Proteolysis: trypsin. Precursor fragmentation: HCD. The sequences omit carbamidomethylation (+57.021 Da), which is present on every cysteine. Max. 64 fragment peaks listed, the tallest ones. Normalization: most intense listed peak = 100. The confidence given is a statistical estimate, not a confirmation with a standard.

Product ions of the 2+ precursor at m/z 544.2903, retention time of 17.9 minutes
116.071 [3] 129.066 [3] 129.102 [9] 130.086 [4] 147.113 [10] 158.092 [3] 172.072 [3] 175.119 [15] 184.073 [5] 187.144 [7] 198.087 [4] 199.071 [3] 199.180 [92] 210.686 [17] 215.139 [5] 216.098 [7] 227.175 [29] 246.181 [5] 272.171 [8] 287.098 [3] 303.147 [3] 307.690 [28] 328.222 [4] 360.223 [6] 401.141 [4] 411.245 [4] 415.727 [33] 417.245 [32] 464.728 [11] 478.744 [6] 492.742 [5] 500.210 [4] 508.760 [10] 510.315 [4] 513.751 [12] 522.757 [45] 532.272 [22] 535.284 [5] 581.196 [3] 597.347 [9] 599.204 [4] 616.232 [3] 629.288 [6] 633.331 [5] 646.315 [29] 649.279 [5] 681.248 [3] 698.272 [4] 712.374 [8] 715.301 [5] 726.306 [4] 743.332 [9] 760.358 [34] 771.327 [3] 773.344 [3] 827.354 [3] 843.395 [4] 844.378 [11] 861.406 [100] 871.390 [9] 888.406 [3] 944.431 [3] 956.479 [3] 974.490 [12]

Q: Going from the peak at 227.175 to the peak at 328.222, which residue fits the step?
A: The residue matching the gap of 101.047 is threonine (T), residue mass 101.048.

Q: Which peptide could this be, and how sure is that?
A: LLTNNDGNVK
Confidence: 99%
Next best: none in contention

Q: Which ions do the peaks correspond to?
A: y1-H2O at 129.102, y1-NH3 at 130.086, y1 at 147.113, internal GN at 172.072, internal LT-CO at 187.144, internal TN-H2O at 198.087, a2 at 199.180, internal LT at 215.139, internal TN at 216.098, b2 at 227.175, y2 at 246.181, internal NDG at 287.098, b3 at 328.222, y3 at 360.223, internal NNDG at 401.141, y4 at 417.245, y9-H2O²⁺ at 478.744, y5 at 532.272, precursor-H2O²⁺ at 535.284, y6-NH3 at 629.288, y6 at 646.315, y7-NH3 at 743.332, y7 at 760.358, y8-H2O at 843.395, y8-NH3 at 844.378, y8 at 861.406, y9-H2O at 956.479, y9 at 974.490

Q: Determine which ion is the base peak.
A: The ion y8 accounts for m/z 861.406: the last 8 residues (TNNDGNVK), charge 1+.

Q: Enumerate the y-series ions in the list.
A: y1, y2, y3, y4, y5, y6, y7, y8 and y9.

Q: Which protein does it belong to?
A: Apolipoprotein B (APOB, A0A8V0XV56, Gallus gallus), residues 3039 to 3048.

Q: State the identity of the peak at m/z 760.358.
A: Peak at m/z 760.358, assigned y7: the last 7 residues (NNDGNVK), charge 1+.